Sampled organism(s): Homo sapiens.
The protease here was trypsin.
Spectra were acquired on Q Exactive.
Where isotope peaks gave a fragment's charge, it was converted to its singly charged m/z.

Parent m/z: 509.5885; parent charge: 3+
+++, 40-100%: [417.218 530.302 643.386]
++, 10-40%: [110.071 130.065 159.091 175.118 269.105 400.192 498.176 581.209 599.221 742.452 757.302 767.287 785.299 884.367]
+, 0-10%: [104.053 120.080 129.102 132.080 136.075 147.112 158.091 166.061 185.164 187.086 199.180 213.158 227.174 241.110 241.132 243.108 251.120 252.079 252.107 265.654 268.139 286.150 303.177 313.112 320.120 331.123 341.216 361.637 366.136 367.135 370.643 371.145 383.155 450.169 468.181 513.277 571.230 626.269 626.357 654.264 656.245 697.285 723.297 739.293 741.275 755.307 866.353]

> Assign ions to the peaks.
643.386 y5, 530.302 y4, 417.218 y3, 159.091 immonium W, 785.299 b6, 742.452 y6, 269.105 b2, 599.221 b5, 767.287 b6-18, 175.118 y1, 581.209 b5-18, 884.367 b7, 400.192 y3-17, 498.176 b4, 757.302 a6, 110.071 immonium H, 199.180 int LL-28, 286.150 y2-17, 303.177 y2, 367.135 int HND, 513.277 y4-17, 185.164 int VL-28, 104.053 immonium M, 626.357 y5-17, 227.174 int LL, 243.108 int NQ, 252.107 int HN, 866.353 b7-18, 213.158 int VL, 158.091 y1-17, 341.216 int LLN, 468.181 int HNDT, 241.110 a2, 313.112 int NDT-18, 331.123 int NDT, 265.654 y4^2, 571.230 a5

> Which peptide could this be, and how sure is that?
{"MHNDTWVLLNQR": "99%"}

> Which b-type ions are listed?
b2, b4, b5, b6 and b7.

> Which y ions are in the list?
y1, y2, y3, y4, y5 and y6.